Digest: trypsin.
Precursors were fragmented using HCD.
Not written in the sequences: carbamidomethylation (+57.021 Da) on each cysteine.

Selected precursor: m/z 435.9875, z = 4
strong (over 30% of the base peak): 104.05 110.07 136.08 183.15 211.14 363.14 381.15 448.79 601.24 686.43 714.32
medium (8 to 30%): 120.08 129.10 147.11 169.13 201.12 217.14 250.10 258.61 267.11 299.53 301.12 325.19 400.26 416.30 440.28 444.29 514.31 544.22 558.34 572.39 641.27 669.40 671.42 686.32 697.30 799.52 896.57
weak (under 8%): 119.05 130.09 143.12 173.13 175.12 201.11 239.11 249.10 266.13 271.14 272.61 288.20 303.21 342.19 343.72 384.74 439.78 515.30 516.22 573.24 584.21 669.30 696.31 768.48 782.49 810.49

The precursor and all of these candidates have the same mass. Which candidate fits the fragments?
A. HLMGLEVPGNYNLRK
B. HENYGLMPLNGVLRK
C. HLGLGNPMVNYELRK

HENYGLMPLNGVLRK, labeled B. Count the b and y ions that match: 3 for A, 19 for B and 3 for C.

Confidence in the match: 0.99
Annotated peaks:
| m/z | ion |
|---|---|
| 448.79 | y8(2+) |
| 183.15 | internal PL-CO |
| 136.08 | Imm-Y |
| 686.43 | y6 |
| 104.05 | Imm-M |
| 601.24 | b5 |
| 110.07 | Imm-H |
| 363.14 | b3-H2O |
| 381.15 | b3 |
| 714.32 | b6 |
| 211.14 | internal PL |
| 799.52 | y7 |
| 267.11 | b2 |
| 572.39 | y5 |
| 514.31 | y9(2+) |
| 896.57 | y8 |
| 686.32 | a6 |
| 544.22 | b4 |
| 416.30 | y3 |
| 299.53 | y8(3+) |
| 669.40 | y6-NH3 |
| 129.10 | y1-H2O |
| 400.26 | y7(2+) |
| 440.28 | y8-NH3(2+) |
| 325.19 | internal PLN |
| 147.11 | y1 |
| 697.30 | b6-NH3 |
| 301.12 | b5(2+) |
| 343.72 | y6(2+) |
| 249.10 | b2-H2O |
| 239.11 | a2 |
| 342.19 | internal LMP |
| 584.21 | b5-NH3 |
| 130.09 | y1-NH3 |
| 516.22 | a4 |
| 303.21 | y2 |
| 573.24 | a5 |
| 271.14 | internal NGV |
| 782.49 | y7-NH3 |
| 696.31 | b6-H2O |
| 272.61 | b4(2+) |